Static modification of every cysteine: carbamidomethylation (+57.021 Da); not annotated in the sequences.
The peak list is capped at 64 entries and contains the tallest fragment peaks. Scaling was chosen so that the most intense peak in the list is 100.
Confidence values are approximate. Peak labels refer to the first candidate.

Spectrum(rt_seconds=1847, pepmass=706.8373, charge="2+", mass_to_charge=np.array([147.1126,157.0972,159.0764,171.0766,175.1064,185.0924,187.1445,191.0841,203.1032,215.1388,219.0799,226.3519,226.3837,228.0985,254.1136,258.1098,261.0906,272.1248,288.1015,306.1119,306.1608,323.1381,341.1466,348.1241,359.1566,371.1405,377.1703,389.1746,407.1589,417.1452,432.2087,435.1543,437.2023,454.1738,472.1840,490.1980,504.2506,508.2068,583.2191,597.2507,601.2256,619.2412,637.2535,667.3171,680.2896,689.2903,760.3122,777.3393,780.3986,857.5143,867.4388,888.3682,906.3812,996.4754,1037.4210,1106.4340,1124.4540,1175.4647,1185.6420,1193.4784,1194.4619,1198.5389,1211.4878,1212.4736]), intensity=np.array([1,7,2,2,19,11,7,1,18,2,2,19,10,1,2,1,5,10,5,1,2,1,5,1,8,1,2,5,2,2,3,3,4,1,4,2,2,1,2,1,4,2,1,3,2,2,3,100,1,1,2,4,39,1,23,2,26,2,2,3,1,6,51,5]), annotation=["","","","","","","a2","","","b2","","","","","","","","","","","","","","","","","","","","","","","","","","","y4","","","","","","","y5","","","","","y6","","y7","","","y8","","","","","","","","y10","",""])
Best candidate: TLSDESIYNSQR - very likely
Modified residues: none
Formula: C58H93N17O24
Theoretical neutral mass: 1411.6579 Da
Precursor mass error: +1.5 ppm
Share of listed intensity explained: 5%
Cleavages seen: 6 of 11
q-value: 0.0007
From protein: Signal-induced proliferation-associated 1-like protein 1 (SIPA1L1, O43166)
Protein positions: 1583-1594
Measured neutral mass: 1411.660 Da
Order not shown by the fragments: T1-L2, S3-D4, N9-R12
Another precursor seems to contribute: TTSSMEPNEMMR (2+, m/z 707.29): 203.1032 b2, 306.1608 y2, 437.2023 y3, 508.2068 b5, 637.2535 b6, 680.2896 y5, 777.3393 y6, 906.3812 y7, 1037.4210 y8, 1124.4540 y9, 1211.4878 y10

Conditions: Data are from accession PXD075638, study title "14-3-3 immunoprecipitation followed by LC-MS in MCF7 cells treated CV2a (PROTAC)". Derived from Homo sapiens. Sample details: strain: MCF7; material: cells; extract: pan-14-3-3 immunoprecipitation. The enzyme used for digestion was trypsin. Spectra from Orbitrap Exploris 480, fragmentation method HCD.